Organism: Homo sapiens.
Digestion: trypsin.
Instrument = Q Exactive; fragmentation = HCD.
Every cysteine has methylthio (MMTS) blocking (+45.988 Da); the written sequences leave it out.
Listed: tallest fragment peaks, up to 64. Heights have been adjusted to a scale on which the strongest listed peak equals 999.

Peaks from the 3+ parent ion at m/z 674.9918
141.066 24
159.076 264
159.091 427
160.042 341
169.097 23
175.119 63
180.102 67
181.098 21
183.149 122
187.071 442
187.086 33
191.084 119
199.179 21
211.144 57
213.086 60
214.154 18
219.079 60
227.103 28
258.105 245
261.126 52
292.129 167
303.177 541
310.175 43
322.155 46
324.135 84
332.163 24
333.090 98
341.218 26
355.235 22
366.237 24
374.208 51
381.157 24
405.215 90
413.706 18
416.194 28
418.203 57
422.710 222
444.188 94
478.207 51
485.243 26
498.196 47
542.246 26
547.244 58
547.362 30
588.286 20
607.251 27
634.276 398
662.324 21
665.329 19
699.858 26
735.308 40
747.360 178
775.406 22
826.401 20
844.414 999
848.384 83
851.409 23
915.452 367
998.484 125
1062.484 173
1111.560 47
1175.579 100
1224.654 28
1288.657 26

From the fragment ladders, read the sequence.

The precursor at m/z 674.9918, charge 3+, has a neutral mass of 2021.954 Da.

y ions read from the C-terminal end; the starting point is water plus a proton (19.018):
y1 175.119: +156.101 = R
y2 303.177: +128.058 = Q
y3 418.203: +115.026 = D
y4 547.244: +129.041 = E
y5 634.276: +87.032 = S
y6 747.360: +113.084 = L/I
y7 844.414: +97.054 = P
y8 915.452: +71.038 = A
y9 1062.484: +147.032 = M(+15.99)
y10 1175.579: +113.095 = L/I
y11 1288.657: +113.078 = L/I
From the end of the y ladder to the whole peptide (MH+): 734.30 = residues not identified by this step

With a proton (1.007) as the starting point, the b ladder from the N-terminus reads:
b(n) 187.071: +186.064 = a gap that fits W, or A + D, or E + G (order open)
b(n) 258.105: +71.034 = A
b(n) 444.188: +186.083 = W
b(n) 607.251: +163.063 = Y
b(n) 735.308: +128.057 = Q
b(n) 848.384: +113.076 = L/I

That gives (186.064 Da)AWYQLLM(+15.99)APLSEDQR; these steps do not settle the rest. Any L could be I.

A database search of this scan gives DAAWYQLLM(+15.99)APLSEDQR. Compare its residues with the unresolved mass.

186.064 = DA (calculated 186.064)
The peptide's calculated mass is 2021.952 Da.

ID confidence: firm
Annotation:
y1+ +R: 175.119
y2+ +Q: 303.177
y3+ +D: 418.203
y4+ +E: 547.244
y5+ +S: 634.276
y6+ +L: 747.360
y7+ +P: 844.414
y7++: 422.710
y8+ +A: 915.452
y9+ +M(+15.99): 1062.484
y10+ +L: 1175.579
y10++: 588.286
y11+ +L: 1288.657
b2+ +DA: 187.071
b3+ +A: 258.105
b4+ +W: 444.188
b5+ +Y: 607.251
b6+ +Q: 735.308
b7+ +L: 848.384
y7-H2O+: 826.401
y7-H2O++: 413.706
y9-CH4SO+: 998.484
y11-CH4SO+: 1224.654
y12-H2O++: 699.858
a2+: 159.076
a4+: 416.194
internal AP: 169.097
internal PL-CO: 183.149
internal M(+15.99)A-CO: 191.084
internal PL: 211.144
internal M(+15.99)A: 219.079
internal LM(+15.99): 261.126
internal YQ: 292.129
internal LM(+15.99)A: 332.163
internal QLL: 355.235
internal LLM(+15.99): 374.208
internal YQL: 405.215
internal WYQ: 478.207
internal PLSED: 542.246
imm W: 159.091